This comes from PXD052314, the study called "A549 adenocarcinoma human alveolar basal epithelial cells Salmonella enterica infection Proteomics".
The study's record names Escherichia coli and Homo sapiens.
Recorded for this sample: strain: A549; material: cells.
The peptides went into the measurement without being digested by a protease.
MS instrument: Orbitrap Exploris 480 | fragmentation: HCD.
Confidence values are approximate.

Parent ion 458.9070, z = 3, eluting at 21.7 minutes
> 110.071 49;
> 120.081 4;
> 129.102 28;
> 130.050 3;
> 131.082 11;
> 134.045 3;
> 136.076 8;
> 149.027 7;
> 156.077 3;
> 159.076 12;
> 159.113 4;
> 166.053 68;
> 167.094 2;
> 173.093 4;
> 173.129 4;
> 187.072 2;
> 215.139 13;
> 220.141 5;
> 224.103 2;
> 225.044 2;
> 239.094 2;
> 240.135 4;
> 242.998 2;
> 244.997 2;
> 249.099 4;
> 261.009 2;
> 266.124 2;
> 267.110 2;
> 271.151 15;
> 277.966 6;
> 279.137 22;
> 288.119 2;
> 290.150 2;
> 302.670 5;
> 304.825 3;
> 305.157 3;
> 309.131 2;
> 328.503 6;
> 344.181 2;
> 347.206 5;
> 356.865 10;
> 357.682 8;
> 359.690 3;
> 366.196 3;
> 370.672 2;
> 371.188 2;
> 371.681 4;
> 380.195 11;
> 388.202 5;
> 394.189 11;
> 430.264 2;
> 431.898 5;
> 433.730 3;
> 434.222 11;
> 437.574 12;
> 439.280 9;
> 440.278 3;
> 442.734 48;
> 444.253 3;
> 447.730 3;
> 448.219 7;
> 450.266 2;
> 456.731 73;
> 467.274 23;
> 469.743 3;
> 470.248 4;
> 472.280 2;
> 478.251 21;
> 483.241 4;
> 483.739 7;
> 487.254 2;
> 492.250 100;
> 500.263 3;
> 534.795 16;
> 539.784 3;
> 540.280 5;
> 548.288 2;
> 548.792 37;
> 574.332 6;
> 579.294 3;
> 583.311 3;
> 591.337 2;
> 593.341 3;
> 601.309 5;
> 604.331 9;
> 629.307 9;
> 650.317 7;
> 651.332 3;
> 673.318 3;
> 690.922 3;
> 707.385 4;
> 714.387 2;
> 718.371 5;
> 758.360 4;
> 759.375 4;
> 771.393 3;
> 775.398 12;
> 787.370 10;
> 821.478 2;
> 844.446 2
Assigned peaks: y(1) +M[Oxidation] 166.053; y(2) +L 279.137; b(2) +RN 271.151; b(4) +PV 467.274; b(5) +H 604.331; b(5)^2 302.670; b(6) +N 718.371; b(6)^2 359.690; b(7) +G 775.398; b(7)^2 388.202; b(8)^2 +H 456.731; b(9)^2 +A 492.250; b(10)^2 +L 548.792; y(2)-CH4SO 215.139; y(6)-CH4SO 593.341; y(7)-CH4SO 707.385; y(8)-CH4SO 844.446; b(8)-H2O^2 447.730; b(8)-NH3^2 448.219; b(9)-H2O^2 483.241; b(9)-NH3^2 483.739; b(10)-H2O^2 539.784; b(10)-NH3^2 540.280; a(4) 439.280; precursor-CH4SO^3 437.574; GHA internal 266.124; HNG internal 309.131; H immonium 110.071
Putative peptide: RNPVHNGHALLM[Oxidation]
Confidence: very high, 99%
Calculated mass: 1373.6986 Da | Explained intensity: 55% | Measured neutral mass: 1373.699 Da | Order taken from the database: R1-N2, P3-V4